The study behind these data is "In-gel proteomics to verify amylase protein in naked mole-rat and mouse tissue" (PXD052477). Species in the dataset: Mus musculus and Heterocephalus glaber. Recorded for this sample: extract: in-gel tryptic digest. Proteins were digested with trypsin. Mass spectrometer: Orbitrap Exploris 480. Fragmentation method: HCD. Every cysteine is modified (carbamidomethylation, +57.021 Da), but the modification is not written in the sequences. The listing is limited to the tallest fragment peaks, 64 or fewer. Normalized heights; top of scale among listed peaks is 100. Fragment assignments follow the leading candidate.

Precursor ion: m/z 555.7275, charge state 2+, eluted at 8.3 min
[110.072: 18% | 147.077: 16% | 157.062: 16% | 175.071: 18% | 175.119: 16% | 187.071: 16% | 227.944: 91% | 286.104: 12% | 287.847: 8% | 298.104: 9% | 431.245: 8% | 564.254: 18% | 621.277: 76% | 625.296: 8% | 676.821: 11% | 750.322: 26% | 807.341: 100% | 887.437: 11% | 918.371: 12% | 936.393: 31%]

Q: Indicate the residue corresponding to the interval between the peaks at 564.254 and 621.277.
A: The gap equals 57.023 and corresponds to glycine (G), which has a residue mass of 57.021.

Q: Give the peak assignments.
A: 175.119 [y_1] | 564.254 [y_5] | 621.277 [y_6] | 750.322 [y_7] | 807.341 [y_8] | 936.393 [y_9] | 175.071 [b_2] | 918.371 [y_9-H2O] | 157.062 [b_2-H2O] | 286.104 [b_3-H2O] | 147.077 [a_2] | 187.071 [internal EG]

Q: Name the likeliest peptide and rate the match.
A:
  SSEGEGGNSMR: almost certain

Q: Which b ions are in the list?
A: b2.

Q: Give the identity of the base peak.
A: Peak m/z 807.341 -> y_8: the last 8 residues (GEGGNSMR), charge 1+.

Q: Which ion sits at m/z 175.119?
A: m/z 175.119 is identified as y_1, representing the last residue (R), charge 1+.

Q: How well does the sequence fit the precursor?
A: With a calculated m/z of 555.7277, the error comes to -0.3 ppm.